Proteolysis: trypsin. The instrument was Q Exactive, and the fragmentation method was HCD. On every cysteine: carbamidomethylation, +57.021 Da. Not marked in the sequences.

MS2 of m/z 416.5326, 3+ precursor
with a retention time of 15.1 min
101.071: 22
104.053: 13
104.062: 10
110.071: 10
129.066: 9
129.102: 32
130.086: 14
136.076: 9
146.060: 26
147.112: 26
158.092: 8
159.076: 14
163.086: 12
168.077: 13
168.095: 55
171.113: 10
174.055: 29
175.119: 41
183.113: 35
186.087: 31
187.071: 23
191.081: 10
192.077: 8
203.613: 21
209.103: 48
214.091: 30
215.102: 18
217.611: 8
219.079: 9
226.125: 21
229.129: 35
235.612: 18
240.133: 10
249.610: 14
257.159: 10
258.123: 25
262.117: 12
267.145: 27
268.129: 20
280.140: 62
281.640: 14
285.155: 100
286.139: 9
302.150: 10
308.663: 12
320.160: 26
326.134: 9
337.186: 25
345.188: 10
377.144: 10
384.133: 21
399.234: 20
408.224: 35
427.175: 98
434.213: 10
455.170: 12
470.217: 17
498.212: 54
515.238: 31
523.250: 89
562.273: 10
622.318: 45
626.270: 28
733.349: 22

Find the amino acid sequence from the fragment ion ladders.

Given a precursor m/z of 416.5326 and a charge of 3+, the neutral mass equals 1246.576 Da.

Series: y; read from: C-terminus; start: water plus a proton (19.018):
y1 147.112: +128.094 = K
y2 337.186: +190.074 = W(+3.99)
y3 408.224: +71.038 = A
y4 523.250: +115.026 = D
y5 622.318: +99.068 = V
From the end of the y ladder to the whole peptide (MH+): 625.27 = a gap, not read here

Start at 1.007 (a proton) and follow the b series from the N-terminus:
b2 209.103: +208.096 = a gap that may be A + H (this step gives no order)
b3 280.140: +71.037 = A
b4 427.175: +147.035 = M(+15.99)
b5 498.212: +71.037 = A
b6 626.270: +128.058 = Q

That gives {208.096}AM[Oxidation]AQVDAW[Trp->Kynurenin]K; these steps do not settle the rest.

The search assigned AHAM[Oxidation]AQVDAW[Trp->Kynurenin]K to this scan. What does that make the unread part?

208.096: AH, 208.096 by calculation
Calculated mass 1246.576 Da; observed 1246.576 Da.

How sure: 0.90
Identified fragments:
- Q immonium, 101.071
- M immonium, 104.053
- H immonium, 110.071
- y1-18, 129.102
- y1-17, 130.086
- y1, 147.112
- int(DA-28), 159.076
- int(DA), 187.071
- b2, 209.103
- b4^2+, 214.091
- int(VD), 215.102
- int(AM[Oxidation]), 219.079
- b5^2+, 249.610
- int(AW[Trp->Kynurenin]), 262.117
- b3, 280.140
- int(VDA), 286.139
- y2-17, 320.160
- y2, 337.186
- int(DAW[Trp->Kynurenin]), 377.144
- y3, 408.224
- b4, 427.175
- b5-64, 434.213
- a5, 470.217
- b5, 498.212
- y4, 523.250
- b6-64, 562.273
- y5, 622.318
- b6, 626.270
- y6-17, 733.349